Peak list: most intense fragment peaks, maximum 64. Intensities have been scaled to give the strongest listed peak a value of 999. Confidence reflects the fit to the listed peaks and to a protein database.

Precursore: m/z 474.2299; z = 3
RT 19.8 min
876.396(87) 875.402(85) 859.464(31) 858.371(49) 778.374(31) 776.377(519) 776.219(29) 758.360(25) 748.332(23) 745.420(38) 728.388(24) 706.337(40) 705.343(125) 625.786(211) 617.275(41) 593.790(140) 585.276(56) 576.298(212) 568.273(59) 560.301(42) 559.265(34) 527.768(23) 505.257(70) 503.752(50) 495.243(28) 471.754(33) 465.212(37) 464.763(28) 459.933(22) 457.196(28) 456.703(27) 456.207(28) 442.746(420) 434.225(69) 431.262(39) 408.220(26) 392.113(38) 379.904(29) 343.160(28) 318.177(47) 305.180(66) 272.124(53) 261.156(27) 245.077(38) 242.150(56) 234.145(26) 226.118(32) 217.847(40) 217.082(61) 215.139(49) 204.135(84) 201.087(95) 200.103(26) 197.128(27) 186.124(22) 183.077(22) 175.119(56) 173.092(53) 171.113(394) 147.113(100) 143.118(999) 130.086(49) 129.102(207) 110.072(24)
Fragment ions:
147.113  y1 +K
204.135  y2 +G
318.177  y3 +N
431.262  y4 +L
560.301  y5 +E
745.420  y7 +GK
859.464  y8 +N
503.752  y9++ +M(ox)
568.273  y10++ +E
625.786  y11++ +D
171.113  b2 +AV
129.102  y1-H2O
130.086  y1-NH3
186.124  y2-H2O
728.388  y7-NH3
471.754  y9-CH4SO++
495.243  y9-NH3++
559.265  y10-H2O++
593.790  y11-CH4SO++
617.275  y11-NH3++
143.118  a2
217.082  internal-DE-CO
245.077  internal-DE
392.113  internal-DEM(ox)
Putative IDs: {"AVDEM(ox)NGKELNGK": "99%"}
Formula: C57H97N17O23S
Calculated mass: 1419.6664 Da
Matched intensity: 50%
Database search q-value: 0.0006
Residues whose order the peaks leave open: A1-V2, G7-K8
Likely interfering peptide: AVAEAAEASK/2 at m/z 473.75, with y2 234.145, b3 242.150, y3 305.180, y4 434.225, y6 576.298, y7 705.343, y8 776.377

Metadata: The material is from Mus musculus. Sample conditions: strain: NRAS-mutated mouse melanoma cells; material: cultured melanoma cells; medium: HAM F-12 with 10% fetal bovine serum; extract: anti-ARAF immunoprecipitation, on-bead tryptic digest. Proteolytic enzyme: trypsin. Spectra were recorded on Q Exactive HF-X using HCD fragmentation.